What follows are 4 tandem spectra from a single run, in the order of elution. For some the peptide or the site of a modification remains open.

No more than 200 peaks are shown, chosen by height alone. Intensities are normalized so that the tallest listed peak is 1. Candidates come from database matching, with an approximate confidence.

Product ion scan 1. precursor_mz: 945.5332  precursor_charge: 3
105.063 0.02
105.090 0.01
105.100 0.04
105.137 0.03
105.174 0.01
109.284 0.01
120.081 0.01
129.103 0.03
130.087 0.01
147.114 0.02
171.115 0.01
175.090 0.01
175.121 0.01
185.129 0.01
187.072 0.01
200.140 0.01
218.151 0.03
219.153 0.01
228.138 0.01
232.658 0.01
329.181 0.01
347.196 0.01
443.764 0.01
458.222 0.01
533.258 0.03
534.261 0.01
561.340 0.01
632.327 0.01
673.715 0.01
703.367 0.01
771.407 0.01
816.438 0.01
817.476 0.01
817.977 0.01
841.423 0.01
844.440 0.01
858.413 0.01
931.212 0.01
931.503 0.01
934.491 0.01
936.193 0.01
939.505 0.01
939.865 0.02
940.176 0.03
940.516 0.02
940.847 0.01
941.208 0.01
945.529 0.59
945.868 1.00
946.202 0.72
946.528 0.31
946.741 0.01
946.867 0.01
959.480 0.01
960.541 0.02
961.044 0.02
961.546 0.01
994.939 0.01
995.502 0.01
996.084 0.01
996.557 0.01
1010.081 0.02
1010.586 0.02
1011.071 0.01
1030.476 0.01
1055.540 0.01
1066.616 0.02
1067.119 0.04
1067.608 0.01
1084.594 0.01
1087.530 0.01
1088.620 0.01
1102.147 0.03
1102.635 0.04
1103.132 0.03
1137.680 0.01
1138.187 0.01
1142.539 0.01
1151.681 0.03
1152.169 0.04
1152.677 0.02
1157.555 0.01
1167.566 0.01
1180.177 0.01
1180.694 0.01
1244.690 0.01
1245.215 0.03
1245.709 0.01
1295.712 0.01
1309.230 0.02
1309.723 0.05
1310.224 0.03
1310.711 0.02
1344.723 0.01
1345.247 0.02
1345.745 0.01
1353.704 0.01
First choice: GIVLREPSVVAIQRDTGQVLAVGEEAK 0.90
Marked peaks: 129.103 [y1-H2O+], 130.087 [y1-NH3+], 147.114 [y1+], 171.115 [b2+], 200.140 [y2-H2O+], 218.151 [y2+], 219.153 [y2+ isotope], 329.181 [y3-H2O+], 347.196 [y3+], 458.222 [y4-H2O+], 533.258 [y5+], 534.261 [y5+ isotope], 561.340 [b11++], 632.327 [y6+], 703.367 [y7+], 816.438 [y8+], 817.476 [b15++], 817.977 [b15++ isotope], 939.865 [precursor-NH3+++], 945.529 [precursor+++], 945.868 [precursor+++ isotope], 946.202 [precursor+++ 2nd isotope], 946.528 [precursor+++ 3rd isotope], 960.541 [b18++], 961.044 [b18++ isotope], 961.546 [b18++ 2nd isotope], 1010.081 [b19++], 1010.586 [b19++ isotope], 1066.616 [b20++], 1067.119 [b20++ isotope], 1102.147 [b21++], 1151.681 [b22++], 1180.177 [b23++], 1244.690 [b24++], 1309.230 [b25++], 1309.723 [b25++ isotope], 1310.224 [b25++ 2nd isotope], 1344.723 [b26++]

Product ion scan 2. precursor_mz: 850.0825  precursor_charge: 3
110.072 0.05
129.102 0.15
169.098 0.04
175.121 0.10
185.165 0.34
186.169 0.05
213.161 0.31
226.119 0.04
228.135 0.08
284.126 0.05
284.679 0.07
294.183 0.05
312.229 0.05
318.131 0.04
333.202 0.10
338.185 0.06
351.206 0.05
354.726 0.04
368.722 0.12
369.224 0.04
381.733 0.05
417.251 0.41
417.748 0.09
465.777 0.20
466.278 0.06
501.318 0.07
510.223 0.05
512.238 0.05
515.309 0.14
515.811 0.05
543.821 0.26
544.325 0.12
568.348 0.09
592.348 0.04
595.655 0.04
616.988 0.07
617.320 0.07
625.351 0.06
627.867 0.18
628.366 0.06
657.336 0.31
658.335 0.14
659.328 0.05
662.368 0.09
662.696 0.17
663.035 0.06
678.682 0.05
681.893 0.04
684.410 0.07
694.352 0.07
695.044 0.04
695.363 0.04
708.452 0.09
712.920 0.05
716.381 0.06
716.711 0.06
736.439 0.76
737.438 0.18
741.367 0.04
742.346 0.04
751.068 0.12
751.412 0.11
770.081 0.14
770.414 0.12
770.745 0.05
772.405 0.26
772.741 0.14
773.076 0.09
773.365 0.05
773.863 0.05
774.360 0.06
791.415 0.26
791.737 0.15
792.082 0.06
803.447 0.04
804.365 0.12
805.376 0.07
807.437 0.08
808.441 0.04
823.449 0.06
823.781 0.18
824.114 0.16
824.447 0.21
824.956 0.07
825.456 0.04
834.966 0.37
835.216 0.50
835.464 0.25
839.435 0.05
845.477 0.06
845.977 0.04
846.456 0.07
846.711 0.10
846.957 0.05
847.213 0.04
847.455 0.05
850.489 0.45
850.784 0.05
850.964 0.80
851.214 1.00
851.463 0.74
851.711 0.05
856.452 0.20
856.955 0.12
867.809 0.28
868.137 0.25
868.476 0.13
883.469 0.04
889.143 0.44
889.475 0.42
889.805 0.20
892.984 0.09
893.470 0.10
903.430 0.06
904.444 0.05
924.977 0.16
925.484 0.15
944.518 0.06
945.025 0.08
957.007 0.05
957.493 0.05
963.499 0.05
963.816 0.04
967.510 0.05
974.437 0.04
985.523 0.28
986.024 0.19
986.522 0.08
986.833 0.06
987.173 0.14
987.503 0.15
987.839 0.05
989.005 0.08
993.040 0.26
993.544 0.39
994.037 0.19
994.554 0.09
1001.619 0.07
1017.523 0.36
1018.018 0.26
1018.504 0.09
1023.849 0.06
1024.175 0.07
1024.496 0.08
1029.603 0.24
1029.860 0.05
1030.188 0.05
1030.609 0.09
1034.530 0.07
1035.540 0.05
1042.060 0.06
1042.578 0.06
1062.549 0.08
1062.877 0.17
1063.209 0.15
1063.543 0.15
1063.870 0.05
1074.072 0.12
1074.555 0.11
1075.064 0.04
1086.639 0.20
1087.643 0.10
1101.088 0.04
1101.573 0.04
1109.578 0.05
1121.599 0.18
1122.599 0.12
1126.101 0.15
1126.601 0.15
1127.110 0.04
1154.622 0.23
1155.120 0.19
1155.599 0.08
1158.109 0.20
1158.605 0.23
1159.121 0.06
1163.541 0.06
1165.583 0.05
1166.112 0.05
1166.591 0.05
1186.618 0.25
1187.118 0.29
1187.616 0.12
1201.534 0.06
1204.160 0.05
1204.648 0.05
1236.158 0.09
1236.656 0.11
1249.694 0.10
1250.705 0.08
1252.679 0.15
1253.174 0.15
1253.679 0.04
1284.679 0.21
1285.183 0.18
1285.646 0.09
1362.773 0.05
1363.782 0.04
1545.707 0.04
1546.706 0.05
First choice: TTDVTGTITLPEGVEMVM(ox)PGDNVR 0.90
Marked peaks: 175.121 [y1+], 318.131 [b3+], 657.336 [y6+], 658.335 [y6+ isotope], 741.367 [y14-CH4SO++], 773.365 [y14++], 773.863 [y14++ isotope], 774.360 [y14++ 2nd isotope], 804.365 [y7+], 805.376 [y7+ isotope], 903.430 [y8+], 985.523 [b10-H2O+], 986.522 [b10-H2O+ isotope], 1163.541 [y10+], 1545.707 [y14+], 1546.706 [y14+ isotope]

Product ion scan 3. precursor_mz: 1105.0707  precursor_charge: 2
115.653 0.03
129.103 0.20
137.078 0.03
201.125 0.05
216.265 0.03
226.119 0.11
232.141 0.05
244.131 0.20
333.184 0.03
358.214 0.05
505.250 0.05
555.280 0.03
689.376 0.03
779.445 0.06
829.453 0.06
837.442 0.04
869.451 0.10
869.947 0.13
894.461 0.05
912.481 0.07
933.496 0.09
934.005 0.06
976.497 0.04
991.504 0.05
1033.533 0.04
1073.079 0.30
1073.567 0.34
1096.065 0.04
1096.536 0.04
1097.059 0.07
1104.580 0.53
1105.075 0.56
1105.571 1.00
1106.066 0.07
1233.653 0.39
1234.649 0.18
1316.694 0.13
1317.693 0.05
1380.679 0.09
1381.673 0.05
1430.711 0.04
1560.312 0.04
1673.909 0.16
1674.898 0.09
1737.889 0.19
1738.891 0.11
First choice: DIDKPFLM(ox)PIEDVFSITGR 0.90
Marked peaks: 201.125 [a2+], 232.141 [y2+], 333.184 [y3+], 358.214 [int(PFL)], 505.250 [int(PFLM(ox))], 779.445 [y7+], 829.453 [b7+], 869.451 [y15++], 869.947 [y15++ isotope], 894.461 [y8+], 912.481 [b8-CH4SO+], 933.496 [y16++], 934.005 [y16++ isotope], 976.497 [b8+], 1096.065 [precursor-H2O++], 1096.536 [precursor-NH3++], 1233.653 [y11+], 1234.649 [y11+ isotope], 1316.694 [y12-CH4SO+], 1317.693 [y12-CH4SO+ isotope], 1380.679 [y12+], 1381.673 [y12+ isotope], 1430.711 [b12+], 1737.889 [y15+], 1738.891 [y15+ isotope]

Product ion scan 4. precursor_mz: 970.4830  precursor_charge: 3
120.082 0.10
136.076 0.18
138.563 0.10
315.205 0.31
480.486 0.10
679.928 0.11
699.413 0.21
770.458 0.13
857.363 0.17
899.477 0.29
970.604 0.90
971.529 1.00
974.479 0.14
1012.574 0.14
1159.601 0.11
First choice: ALPDGMGFNALTGEYVNM(ox)IEAGIVDPAK 0.40; else ALPDGM(ox)GFNALTGEYVNMIEAGIVDPAK 0.15; else something unlisted 0.45
The doubt is over which residue is modified.
Marked peaks for the leading candidate: 120.082 [imm. F], 136.076 [imm. Y], 315.205 [y3+], 699.413 [y7+], 770.458 [y8+], 899.477 [y9+], 1012.574 [y10+], 1159.601 [y11+]

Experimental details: The sample was taken from Desulfofundulus sp. TPOSR. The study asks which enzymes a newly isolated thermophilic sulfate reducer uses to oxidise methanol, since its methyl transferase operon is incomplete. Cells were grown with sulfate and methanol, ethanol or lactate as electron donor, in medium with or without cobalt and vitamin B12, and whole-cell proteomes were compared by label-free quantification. The sample: strain: TPOSR (DSM 110707); genome: GCF_011393055.1; material: cells; treatment: lactate (20 mM) as electron donor; time: mid-exponential phase. The protease used was trypsin. The peptide ions were fragmented by HCD; the mass spectrometer was Orbitrap Exploris 480.